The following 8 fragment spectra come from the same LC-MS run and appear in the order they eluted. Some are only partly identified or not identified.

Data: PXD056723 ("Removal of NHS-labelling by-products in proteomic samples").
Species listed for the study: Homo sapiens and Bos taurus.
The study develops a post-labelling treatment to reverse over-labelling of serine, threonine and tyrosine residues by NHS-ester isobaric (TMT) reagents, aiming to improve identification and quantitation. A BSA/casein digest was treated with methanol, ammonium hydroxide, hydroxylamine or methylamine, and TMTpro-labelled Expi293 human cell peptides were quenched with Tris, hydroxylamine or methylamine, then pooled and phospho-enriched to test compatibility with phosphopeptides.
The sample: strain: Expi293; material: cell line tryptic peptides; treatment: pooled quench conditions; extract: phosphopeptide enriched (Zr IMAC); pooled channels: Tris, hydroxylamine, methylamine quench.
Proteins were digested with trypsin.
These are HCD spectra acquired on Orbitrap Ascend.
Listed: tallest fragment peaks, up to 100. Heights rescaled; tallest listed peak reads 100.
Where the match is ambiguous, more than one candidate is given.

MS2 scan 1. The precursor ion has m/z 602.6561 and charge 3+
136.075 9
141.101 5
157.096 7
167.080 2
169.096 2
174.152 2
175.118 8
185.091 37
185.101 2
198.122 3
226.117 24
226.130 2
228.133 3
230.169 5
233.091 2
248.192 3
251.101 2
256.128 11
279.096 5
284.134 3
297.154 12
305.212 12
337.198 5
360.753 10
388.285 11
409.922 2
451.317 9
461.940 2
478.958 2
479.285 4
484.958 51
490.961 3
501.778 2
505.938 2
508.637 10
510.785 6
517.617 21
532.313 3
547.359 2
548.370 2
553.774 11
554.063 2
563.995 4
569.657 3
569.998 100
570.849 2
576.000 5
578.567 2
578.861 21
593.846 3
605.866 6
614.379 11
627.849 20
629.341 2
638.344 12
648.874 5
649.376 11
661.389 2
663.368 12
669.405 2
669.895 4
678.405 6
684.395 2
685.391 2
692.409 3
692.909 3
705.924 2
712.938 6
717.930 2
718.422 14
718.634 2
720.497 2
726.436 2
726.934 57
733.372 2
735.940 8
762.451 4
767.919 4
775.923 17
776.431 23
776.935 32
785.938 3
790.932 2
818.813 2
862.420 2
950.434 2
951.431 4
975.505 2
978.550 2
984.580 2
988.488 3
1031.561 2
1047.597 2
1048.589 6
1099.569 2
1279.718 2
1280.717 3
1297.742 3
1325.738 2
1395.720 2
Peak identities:
m/z 451.317: y(1)
m/z 720.497: y(3)
m/z 360.753: y(3) 2+
m/z 627.849: y(8) 2+
m/z 1325.738: y(9)
m/z 663.368: y(9) 2+
m/z 775.923: y(11) 2+
m/z 517.617: y(11) 3+
m/z 185.091: b(2)
m/z 256.128: b(3)
m/z 578.861: y(8)-H3PO4 2+
m/z 614.379: y(9)-H3PO4 2+
m/z 678.405: y(10)-H3PO4 2+
m/z 726.934: y(11)-H3PO4 2+
m/z 762.451: y(12)-H3PO4 2+
m/z 167.080: b(2)-H2O
m/z 988.488: b(11)-H3PO4
m/z 629.341: b(13)-H3PO4 2+
m/z 157.096: a(2)
m/z 228.133: a(3)
m/z 569.998: parent-H3PO4 3+
m/z 141.101: AP-CO internal
m/z 169.096: AP internal
m/z 198.122: PQ-CO internal
m/z 226.117: PQ internal
m/z 297.154: APQ internal
m/z 305.212: cleaved tag
m/z 776.431: y(11) 2+ M+1
m/z 776.935: y(11) 2+ M+2
Putative IDs: {"[Acetyl]-AAAPQAPGRGS[Phospho]LRK[TMTpro]": "99%"}
Molecular formula: C68[13C]7H130N23[15N]2O24P
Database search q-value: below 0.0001
From protein: Ribonuclease P protein subunit p38 (RPP38, P78345)
Residues whose order the peaks leave open: A1-A2, P4-Q5, P7-S11, L12-R13

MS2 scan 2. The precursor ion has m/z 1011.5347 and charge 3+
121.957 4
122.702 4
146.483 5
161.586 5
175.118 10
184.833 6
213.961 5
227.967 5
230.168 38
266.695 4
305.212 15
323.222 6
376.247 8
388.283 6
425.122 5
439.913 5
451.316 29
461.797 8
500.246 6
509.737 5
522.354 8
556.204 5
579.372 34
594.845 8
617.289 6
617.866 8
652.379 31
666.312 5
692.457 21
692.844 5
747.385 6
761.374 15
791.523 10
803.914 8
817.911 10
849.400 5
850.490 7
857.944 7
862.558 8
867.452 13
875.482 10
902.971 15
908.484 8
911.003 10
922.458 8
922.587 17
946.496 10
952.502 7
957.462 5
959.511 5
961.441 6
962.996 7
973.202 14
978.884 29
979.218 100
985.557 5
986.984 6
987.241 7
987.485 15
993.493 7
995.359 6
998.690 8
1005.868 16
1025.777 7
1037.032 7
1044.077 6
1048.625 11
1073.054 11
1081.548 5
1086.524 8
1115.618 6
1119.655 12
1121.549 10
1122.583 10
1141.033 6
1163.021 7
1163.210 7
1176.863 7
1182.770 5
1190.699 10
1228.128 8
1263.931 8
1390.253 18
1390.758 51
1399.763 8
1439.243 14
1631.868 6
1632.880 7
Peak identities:
m/z 451.316: y(1)
m/z 522.354: y(2)
m/z 579.372: y(3)
m/z 692.457: y(4)
m/z 791.523: y(5)
m/z 862.558: y(6)
m/z 1048.625: y(8)
m/z 1119.655: y(9)
m/z 1190.699: y(10)
m/z 1631.868: y(14)
m/z 867.452: y(20) 3+
m/z 376.247: b(1)
m/z 922.587: b(4)
m/z 461.797: b(4) 2+
m/z 617.866: b(7) 2+
m/z 1121.549: b(17) 2+
m/z 652.379: b(8)-H3PO4 2+
m/z 692.844: b(8)-NH3 2+
m/z 908.484: b(13)-H3PO4 2+
m/z 1037.032: b(16)-H3PO4 2+
m/z 978.884: parent-H3PO4 3+
m/z 1005.868: parent-NH3 3+
m/z 305.212: cleaved tag
m/z 1632.880: y(14) M+1
Putative IDs: {"[TMTpro]-AGGK[TMTpro]PSQS[Phospho]PSQEAAGEAVLGAK[TMTpro]": "95%"}
Molecular formula: C109[13C]21H218N29[15N]6O44P
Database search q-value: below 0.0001
From protein: Tyrosine-protein kinase ABL1 (ABL1, P00519)
Residues whose order the peaks leave open: G3-K4, P5-Q7, P9-E12, G15-E16

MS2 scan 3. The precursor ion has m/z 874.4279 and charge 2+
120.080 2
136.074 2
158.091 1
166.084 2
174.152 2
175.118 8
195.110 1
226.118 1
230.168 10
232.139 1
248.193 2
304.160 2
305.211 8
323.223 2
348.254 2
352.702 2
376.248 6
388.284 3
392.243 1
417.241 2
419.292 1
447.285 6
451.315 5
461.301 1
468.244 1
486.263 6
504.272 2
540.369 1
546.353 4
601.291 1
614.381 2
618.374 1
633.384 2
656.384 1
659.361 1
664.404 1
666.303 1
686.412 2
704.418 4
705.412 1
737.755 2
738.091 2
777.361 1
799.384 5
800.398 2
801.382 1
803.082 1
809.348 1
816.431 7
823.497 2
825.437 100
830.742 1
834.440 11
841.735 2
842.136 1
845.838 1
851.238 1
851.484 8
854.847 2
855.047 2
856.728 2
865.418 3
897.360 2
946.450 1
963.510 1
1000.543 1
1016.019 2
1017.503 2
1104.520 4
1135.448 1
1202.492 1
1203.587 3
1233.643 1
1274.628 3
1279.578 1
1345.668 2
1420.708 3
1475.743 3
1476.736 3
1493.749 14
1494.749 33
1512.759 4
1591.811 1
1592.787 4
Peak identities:
m/z 175.118: y(1)
m/z 304.160: y(2)
m/z 417.241: y(3)
m/z 897.360: y(7)
m/z 1202.492: y(10)
m/z 376.248: b(1)
m/z 447.285: b(2)
m/z 546.353: b(3)
m/z 633.384: b(4)
m/z 704.418: b(5)
m/z 851.484: b(6)
m/z 158.091: y(1)-NH3
m/z 486.263: y(4)-H3PO4
m/z 601.291: y(5)-H3PO4
m/z 799.384: y(7)-H3PO4
m/z 946.450: y(8)-H3PO4
m/z 1017.503: y(9)-H3PO4
m/z 1104.520: y(10)-H3PO4
m/z 1203.587: y(11)-H3PO4
m/z 1274.628: y(12)-H3PO4
m/z 686.412: b(5)-H2O
m/z 1233.643: b(10)-H3PO4
m/z 1475.743: b(12)-H3PO4
m/z 348.254: a(1)
m/z 419.292: a(2)
m/z 823.497: a(6)
m/z 825.437: parent-H3PO4 2+
m/z 865.418: parent-H2O 2+
m/z 120.080: F immonium
m/z 305.211: cleaved tag
m/z 1476.736: b(12)-H3PO4 M+1
Putative IDs: {"[TMTpro]-AAVSAFPTDS[Phospho]LER": "80%", "[TMTpro]-AAVSAFPT[Phospho]DSLER": "15%"}
The doubt is over which residue is modified.
From protein: Insulin receptor substrate 4 (IRS4, O14654)

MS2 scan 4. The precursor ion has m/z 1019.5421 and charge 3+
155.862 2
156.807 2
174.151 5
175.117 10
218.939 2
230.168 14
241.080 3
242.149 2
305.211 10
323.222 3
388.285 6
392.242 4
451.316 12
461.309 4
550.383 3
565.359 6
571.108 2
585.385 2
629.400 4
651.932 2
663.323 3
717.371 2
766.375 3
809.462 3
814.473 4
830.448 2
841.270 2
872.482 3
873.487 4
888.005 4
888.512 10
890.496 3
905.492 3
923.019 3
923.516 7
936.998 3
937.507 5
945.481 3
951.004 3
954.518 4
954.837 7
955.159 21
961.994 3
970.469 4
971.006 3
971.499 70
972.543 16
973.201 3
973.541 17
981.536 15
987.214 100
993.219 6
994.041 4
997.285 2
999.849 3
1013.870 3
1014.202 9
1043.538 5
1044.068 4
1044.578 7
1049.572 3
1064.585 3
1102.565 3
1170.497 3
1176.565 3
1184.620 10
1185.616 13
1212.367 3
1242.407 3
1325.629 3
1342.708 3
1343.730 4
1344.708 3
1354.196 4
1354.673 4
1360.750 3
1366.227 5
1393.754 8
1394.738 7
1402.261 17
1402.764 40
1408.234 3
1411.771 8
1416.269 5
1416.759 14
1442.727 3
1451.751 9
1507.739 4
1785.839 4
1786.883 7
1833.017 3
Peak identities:
m/z 175.117: y(1)
m/z 814.473: y(7)
m/z 972.543: y(9)
m/z 1184.620: y(11)
m/z 873.487: y(13) 2+
m/z 923.019: y(14) 2+
m/z 1044.068: y(16) 2+
m/z 461.309: b(1)
m/z 970.469: b(5)
m/z 936.998: b(10) 2+
m/z 954.518: y(9)-H2O
m/z 629.400: b(3)-H3PO4
m/z 872.482: b(5)-H3PO4
m/z 1342.708: b(9)-H3PO4
m/z 888.005: b(10)-H3PO4 2+
m/z 994.041: b(12)-H3PO4 2+
m/z 1013.870: parent-NH3 3+
m/z 305.211: cleaved tag
m/z 923.516: y(14) 2+ M+1
m/z 937.507: b(10) 2+ M+1
m/z 973.541: y(9) M+1
m/z 1014.202: parent-NH3 3+ M+1
m/z 1044.578: y(16) 2+ M+1
m/z 1185.616: y(11) M+1
Putative IDs: {"[TMTpro]-RVS[Phospho]QDLEVEK[TMTpro]PDASPTSLQLR": "90%"}
Molecular formula: C116[13C]14H221N32[15N]4O45P
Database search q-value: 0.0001
From protein: SAM and SH3 domain-containing protein 1 (SASH1, O94885)
Residues whose order the peaks leave open: V2-D5, L6-E7, E9-K10, P11-D12, A13-S14, P15-L20

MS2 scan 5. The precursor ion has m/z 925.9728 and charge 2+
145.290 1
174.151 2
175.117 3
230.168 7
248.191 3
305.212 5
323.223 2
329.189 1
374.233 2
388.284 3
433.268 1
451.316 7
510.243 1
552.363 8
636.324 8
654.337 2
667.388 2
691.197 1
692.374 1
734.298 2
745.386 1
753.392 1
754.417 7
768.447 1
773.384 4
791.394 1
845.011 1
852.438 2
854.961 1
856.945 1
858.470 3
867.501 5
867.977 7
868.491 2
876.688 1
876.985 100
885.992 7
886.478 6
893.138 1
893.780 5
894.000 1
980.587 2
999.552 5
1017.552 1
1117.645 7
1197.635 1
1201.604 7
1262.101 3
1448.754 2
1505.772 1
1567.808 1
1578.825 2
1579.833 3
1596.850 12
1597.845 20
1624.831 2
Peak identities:
m/z 451.316: y(1)
m/z 552.363: y(2)
m/z 667.388: y(3)
m/z 754.417: y(4)
m/z 867.501: y(5)
m/z 980.587: y(6)
m/z 1117.645: y(7)
m/z 734.298: b(3)
m/z 636.324: b(3)-H3PO4
m/z 773.384: b(4)-H3PO4
m/z 999.552: b(6)-H3PO4
m/z 1201.604: b(8)-H3PO4
m/z 876.985: parent-H3PO4 2+
m/z 305.212: cleaved tag
Putative IDs: {"[TMTpro]-S[Phospho]FDHLISDTK[TMTpro]": "99%"}
Molecular formula: C67[13C]14H130N15[15N]4O27P
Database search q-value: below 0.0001
Residues whose order the peaks leave open: S1-D3

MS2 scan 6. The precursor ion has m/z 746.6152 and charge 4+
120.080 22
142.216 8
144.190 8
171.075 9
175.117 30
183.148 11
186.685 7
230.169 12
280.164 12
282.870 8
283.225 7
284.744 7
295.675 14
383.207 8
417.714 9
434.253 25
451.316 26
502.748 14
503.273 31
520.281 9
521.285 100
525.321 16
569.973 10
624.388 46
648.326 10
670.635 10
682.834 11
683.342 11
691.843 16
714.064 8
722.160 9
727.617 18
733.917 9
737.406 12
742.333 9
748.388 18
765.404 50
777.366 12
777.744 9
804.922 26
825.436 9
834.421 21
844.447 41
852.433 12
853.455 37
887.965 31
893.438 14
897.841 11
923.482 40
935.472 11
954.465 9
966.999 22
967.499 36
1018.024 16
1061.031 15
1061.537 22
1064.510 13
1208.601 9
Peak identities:
m/z 175.117: y(1)
m/z 525.321: y(4)
m/z 624.388: y(5)
m/z 648.326: y(11) 2+
m/z 691.843: y(12) 2+
m/z 748.388: y(13) 2+
m/z 804.922: y(14) 2+
m/z 853.455: y(15) 2+
m/z 434.253: b(1)
m/z 521.285: b(2)
m/z 765.404: b(4)
m/z 852.433: b(5)
m/z 682.834: y(12)-H2O 2+
m/z 844.447: y(15)-H2O 2+
m/z 887.965: y(16)-H3PO4 2+
m/z 923.482: y(17)-H3PO4 2+
m/z 966.999: y(18)-H3PO4 2+
m/z 1061.031: y(20)-H3PO4 2+
m/z 503.273: b(2)-H2O
m/z 834.421: b(5)-H2O
m/z 935.472: b(6)-H2O
m/z 737.406: a(4)
m/z 120.080: F immonium
m/z 683.342: y(12)-H2O 2+ M+1
m/z 967.499: y(18)-H3PO4 2+ M+1
m/z 1061.537: y(20)-H3PO4 2+ M+1
Putative IDs: {"[TMTpro]-ESPFSTSAS[Phospho]PLLSGSQHFDVPPRR": "98%"}
Molecular formula: C122[13C]7H201N34[15N]2O43P
Residues whose order the peaks leave open: P3-F4, T6-S9, G14-D19, P21-R23

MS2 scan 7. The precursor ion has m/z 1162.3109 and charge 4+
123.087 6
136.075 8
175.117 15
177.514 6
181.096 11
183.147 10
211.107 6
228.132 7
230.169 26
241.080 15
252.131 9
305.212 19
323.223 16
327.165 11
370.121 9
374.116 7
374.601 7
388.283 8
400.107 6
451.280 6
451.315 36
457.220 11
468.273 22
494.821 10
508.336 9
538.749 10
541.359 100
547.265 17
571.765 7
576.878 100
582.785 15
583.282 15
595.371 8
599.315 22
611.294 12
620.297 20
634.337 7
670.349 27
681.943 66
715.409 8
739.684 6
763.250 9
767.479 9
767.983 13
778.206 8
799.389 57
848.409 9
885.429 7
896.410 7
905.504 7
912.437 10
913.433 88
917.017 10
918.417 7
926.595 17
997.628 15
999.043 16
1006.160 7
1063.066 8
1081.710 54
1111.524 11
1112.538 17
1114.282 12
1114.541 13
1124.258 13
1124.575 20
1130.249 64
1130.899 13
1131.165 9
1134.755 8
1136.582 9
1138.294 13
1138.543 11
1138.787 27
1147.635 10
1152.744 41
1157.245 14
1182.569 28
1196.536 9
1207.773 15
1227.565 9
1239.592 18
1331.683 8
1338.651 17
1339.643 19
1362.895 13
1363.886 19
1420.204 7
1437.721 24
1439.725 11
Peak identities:
m/z 451.315: y(1)
m/z 1081.710: y(4)
m/z 541.359: y(4) 2+
m/z 1152.744: y(5)
m/z 576.878: y(5) 2+
m/z 1362.895: y(7)
m/z 681.943: y(7) 2+
m/z 767.479: y(9) 2+
m/z 468.273: b(1)
m/z 599.315: b(2)
m/z 670.349: b(3)
m/z 799.389: b(4)
m/z 913.433: b(5)
m/z 1111.524: b(7)
m/z 1182.569: b(8)
m/z 1239.592: b(9)
m/z 1338.651: b(10)
m/z 1437.721: b(11)
m/z 917.017: y(12)-H3PO4 2+
m/z 1063.066: y(14)-H3PO4 2+
m/z 896.410: b(5)-NH3
m/z 228.132: VQ internal
m/z 327.165: PTAG internal
m/z 374.116: EED internal
m/z 136.075: Y immonium
m/z 305.212: cleaved tag
m/z 767.983: y(9) 2+ M+1
Putative IDs: {"[TMTpro]-YMAENPTAGVVQEEEEDNLEYDS[Phospho]DGNPIAPTK[TMTpro]K[TMTpro]": "98%"}
Molecular formula: C179[13C]21H313N42[15N]6O73PS
From protein: ATP-dependent RNA helicase DDX42 (DDX42, Q86XP3)
Residues whose order the peaks leave open: P6-T7, Q12-D24, G25-N26, P27-I28, P30-K32

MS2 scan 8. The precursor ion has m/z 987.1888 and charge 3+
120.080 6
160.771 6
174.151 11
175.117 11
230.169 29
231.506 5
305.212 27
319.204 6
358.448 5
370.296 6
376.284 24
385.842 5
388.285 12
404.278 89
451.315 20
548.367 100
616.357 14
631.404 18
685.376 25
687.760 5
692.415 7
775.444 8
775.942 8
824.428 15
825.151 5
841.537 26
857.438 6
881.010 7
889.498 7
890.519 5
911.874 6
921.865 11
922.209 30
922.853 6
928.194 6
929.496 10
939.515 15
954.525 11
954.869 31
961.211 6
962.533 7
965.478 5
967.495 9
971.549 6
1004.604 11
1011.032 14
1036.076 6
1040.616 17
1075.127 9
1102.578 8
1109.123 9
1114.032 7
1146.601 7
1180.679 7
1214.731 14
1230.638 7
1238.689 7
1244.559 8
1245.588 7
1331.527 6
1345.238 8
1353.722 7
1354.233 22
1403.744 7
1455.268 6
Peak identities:
m/z 451.315: y(1)
m/z 548.367: y(2)
m/z 939.515: y(5)
m/z 1102.578: y(6)
m/z 404.278: b(1)
m/z 616.357: b(3)
m/z 824.428: b(9) 2+
m/z 929.496: b(11) 2+
m/z 1011.032: b(12) 2+
m/z 631.404: y(3)-H3PO4
m/z 841.537: y(5)-H3PO4
m/z 1004.604: y(6)-H3PO4
m/z 1214.731: y(8)-H3PO4
m/z 685.376: b(4)-H3PO4
m/z 775.444: b(9)-H3PO4 2+
m/z 376.284: a(1)
m/z 954.525: parent-H3PO4 3+
m/z 305.212: cleaved tag
m/z 775.942: b(9)-H3PO4 2+ M+1
Putative IDs: {"[TMTpro]-VPDS[Phospho]PATK[TMTpro]YPIYPLT[Phospho]PK[TMTpro]": "90%"}
Molecular formula: C114[13C]21H216N22[15N]6O40P2
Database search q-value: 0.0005
Residues whose order the peaks leave open: P2-D3, S4-Y9, P10-I11, P13-T15